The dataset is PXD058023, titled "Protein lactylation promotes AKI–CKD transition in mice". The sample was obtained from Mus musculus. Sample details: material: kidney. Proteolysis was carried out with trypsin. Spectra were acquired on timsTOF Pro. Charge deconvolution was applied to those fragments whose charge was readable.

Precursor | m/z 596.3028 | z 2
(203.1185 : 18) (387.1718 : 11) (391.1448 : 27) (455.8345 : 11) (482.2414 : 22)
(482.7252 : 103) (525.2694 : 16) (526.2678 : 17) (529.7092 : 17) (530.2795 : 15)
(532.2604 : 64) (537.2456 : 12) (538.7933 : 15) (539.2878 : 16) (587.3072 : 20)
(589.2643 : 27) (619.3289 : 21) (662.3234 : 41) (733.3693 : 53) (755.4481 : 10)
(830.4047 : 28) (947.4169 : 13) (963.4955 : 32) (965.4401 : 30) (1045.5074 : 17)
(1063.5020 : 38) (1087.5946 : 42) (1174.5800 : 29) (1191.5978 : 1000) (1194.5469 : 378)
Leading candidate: DISK(hib)HYSQK [toss-up]
Peak identities:
  1191.5978 parent
  662.3234 y5
  963.4955 y7
  830.4047 b6
  482.2414 y7^2
  587.3072 parent-18^2
  1045.5074 b8
  525.2694 y4
  530.2795 b4
  538.7933 y8^2